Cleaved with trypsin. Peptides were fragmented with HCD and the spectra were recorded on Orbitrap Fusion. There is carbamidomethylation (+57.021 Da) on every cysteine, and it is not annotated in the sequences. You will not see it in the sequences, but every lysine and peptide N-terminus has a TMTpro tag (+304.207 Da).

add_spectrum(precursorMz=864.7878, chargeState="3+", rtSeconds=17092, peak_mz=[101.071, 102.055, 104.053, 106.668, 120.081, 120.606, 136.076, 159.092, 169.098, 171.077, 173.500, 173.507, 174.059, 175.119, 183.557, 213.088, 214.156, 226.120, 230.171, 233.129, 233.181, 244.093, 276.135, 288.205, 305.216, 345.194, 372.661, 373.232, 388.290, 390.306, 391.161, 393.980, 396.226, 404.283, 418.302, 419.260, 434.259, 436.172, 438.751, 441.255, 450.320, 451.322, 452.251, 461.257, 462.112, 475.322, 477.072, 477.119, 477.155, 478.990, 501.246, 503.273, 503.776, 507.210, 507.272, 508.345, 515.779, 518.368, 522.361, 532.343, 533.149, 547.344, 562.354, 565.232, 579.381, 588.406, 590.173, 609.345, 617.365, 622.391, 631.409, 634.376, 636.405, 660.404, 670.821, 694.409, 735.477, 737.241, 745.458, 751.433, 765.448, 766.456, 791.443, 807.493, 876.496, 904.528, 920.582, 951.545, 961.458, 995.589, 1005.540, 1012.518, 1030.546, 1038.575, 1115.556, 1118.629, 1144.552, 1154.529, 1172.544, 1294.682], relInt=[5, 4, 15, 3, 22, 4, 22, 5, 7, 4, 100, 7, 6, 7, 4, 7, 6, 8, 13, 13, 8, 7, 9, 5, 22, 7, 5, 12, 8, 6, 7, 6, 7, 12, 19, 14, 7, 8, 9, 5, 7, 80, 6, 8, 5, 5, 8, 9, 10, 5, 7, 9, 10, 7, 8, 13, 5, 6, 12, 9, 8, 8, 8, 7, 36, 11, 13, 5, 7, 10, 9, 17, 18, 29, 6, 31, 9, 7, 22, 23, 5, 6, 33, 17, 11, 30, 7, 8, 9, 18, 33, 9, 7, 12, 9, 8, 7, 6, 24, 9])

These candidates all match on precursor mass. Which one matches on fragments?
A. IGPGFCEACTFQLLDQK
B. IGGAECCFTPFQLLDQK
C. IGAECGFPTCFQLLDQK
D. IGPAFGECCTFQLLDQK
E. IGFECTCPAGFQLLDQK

E, namely IGFECTCPAGFQLLDQK.

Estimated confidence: 0.99
Annotation: imm(Q) at 101.07; imm(E) at 102.06; imm(F) at 120.08; int(PAG) at 226.12; int(AGF) at 276.14; whole tag at 305.22; a1 at 390.31; b1 at 418.30; y1 at 451.32; b2 at 475.32; int(PAGFQ) at 501.25; y2-NH3 at 562.35; y2 at 579.38; b3 at 622.39; y3 at 694.41; b4 at 751.43; y4 at 807.49; y5 at 920.58; b6 at 1012.52; a7 at 1144.55; b7-H2O at 1154.53; b7 at 1172.54